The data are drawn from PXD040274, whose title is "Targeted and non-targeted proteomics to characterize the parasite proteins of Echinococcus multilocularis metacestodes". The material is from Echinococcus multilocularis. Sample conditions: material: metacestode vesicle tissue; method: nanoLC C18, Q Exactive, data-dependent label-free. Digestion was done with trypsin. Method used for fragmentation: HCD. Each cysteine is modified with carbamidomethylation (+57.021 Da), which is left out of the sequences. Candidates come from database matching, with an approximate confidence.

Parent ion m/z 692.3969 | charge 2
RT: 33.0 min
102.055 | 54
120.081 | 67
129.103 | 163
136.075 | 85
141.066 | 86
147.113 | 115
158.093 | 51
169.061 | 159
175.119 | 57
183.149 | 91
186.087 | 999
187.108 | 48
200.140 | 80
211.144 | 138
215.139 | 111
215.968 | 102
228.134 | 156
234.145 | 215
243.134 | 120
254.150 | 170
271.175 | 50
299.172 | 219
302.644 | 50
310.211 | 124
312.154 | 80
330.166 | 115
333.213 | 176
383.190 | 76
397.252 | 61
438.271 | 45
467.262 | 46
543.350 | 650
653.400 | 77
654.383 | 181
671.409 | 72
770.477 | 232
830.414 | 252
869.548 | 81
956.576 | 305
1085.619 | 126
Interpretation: ANLESVVQPIVSK
Probability correct: 0.99
Not ruled out: none
PTMs: none; Elemental formula: C61H106N16O20; Theoretical neutral mass: 1382.7769 Da; Matched intensity: 83%; Backbone bonds with an ion: 10 of 12; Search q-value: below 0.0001; Observed mass: 1382.779 Da; Order not shown by the fragments: A1-N2, P9-I10
Matched peaks: 186.087 [b2+], 543.350 [y5+], 956.576 [y9+], 770.477 [y7+], 299.172 [b3+], 234.145 [y2+], 654.383 [y6-NH3+], 333.213 [y3+], 129.103 [y1-H2O+], 169.061 [b2-NH3+], 228.134 [internal NL], 211.144 [internal PI], 1085.619 [y10+], 310.211 [internal PIV], 243.134 [internal LE], 330.166 [internal LES], 147.113 [y1+], 215.139 [internal LE-CO], 183.149 [internal PI-CO], 869.548 [y8+], 200.140 [internal NL-CO], 312.154 [internal LES-H2O], 653.400 [y6-H2O+], 671.409 [y6+], 102.055 [immonium E], 158.093 [a2+], 271.175 [a3+], 187.108 [internal SV], 438.271 [internal VQPI]